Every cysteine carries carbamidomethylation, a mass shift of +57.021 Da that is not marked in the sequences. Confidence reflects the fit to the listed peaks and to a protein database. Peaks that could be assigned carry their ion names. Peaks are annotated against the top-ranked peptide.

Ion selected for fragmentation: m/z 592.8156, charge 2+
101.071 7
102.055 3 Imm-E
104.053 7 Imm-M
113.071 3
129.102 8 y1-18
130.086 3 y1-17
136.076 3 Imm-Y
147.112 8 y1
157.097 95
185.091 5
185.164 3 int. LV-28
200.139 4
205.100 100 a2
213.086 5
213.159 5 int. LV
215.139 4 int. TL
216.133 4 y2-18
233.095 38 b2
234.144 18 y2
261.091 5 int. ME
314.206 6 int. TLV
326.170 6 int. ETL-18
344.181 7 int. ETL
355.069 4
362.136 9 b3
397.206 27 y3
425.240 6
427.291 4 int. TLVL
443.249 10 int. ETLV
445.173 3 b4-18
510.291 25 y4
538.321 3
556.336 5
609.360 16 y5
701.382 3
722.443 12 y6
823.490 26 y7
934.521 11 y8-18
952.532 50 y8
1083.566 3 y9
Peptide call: TMETLVLYSK - secure, 99%
PTMs: none | Formula: C53H89N11O17S | Precursor error: +0.7 ppm | Matched intensity: 75% | Bond coverage: 9 of 9 | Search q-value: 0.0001 | Source protein: Purple acid phosphatase (Mp_7g10860, A0AAF6BY87) | Protein's organism: Marchantia polymorpha | Precursor neutral mass: 1183.617 Da

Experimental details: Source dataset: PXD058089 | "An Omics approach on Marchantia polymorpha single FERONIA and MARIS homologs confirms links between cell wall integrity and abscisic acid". Source organism: Marchantia polymorpha. Experimental condition: run type: fraction series; material: thallus with rhizoids; pooled conditions: Tak-1, Tak-2, Mpfer-1, Mpmri-1; extract: strong cation exchange fractionation; fraction: SCX fraction 6. Cleaved with trypsin. Measured on Q Exactive Plus (HCD).